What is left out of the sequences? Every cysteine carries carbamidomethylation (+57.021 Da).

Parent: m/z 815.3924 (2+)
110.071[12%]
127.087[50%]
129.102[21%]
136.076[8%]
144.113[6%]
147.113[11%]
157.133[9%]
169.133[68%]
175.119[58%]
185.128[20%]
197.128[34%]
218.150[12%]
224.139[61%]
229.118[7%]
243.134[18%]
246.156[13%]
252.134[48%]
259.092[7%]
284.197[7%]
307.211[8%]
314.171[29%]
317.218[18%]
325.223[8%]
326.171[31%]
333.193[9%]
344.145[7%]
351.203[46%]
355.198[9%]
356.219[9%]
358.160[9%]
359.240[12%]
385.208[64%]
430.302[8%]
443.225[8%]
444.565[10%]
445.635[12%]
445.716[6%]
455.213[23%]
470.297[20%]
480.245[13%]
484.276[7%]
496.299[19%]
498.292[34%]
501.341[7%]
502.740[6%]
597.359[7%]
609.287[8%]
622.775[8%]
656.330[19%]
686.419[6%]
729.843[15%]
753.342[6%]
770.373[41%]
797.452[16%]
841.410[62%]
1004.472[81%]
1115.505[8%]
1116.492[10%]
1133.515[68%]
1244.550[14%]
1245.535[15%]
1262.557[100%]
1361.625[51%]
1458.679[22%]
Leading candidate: [+43.0058]-KPVEEYANCHLAR (confident, 99%)
Modified residues: carbamylation on the N-terminus; Chemical formula: C69H108N22O22S; Error: -1.6 ppm; Matched intensity: 66%; Cleavages seen: 12 of 12; Protein match: Serotransferrin (TF, P02787); Location: 588-600; Species: Homo sapiens; Residues whose order the peaks leave open: none
Peak assignments: imm. H 110.071 | imm. Y 136.076 | a1 144.113 | internal LA-28 157.133 | internal PV-28 169.133 | y1 175.119 | internal LA 185.128 | internal PV 197.128 | internal VE 229.118 | y2 246.156 | b2-17 252.134 | internal EE 259.092 | internal PVE 326.171 | b3-17 351.203 | internal VEE 358.160 | y3 359.240 | internal PVEE 455.213 | b4-17 480.245 | y4 496.299 | y8^2+ 502.740 | b5-17 609.287 | y10-18^2+ 622.775 | y5 656.330 | y12^2+ 729.843 | y6-17 753.342 | y6 770.373 | y7 841.410 | y8 1004.472 | y9-18 1115.505 | y9 1133.515 | y10-18 1244.550 | y10-17 1245.535 | y10 1262.557 | y11 1361.625 | y12 1458.679

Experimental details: Taxonomy: Homo sapiens. Experimental condition: clinical group: histologically normal; time: adult; material: kidney; extract: SDS-PAGE gel protein fractionation; method: gel fractionation, LTQ Orbitrap Velos; fraction: 27. For digestion, trypsin was used. The technique used to fragment the peptides was HCD.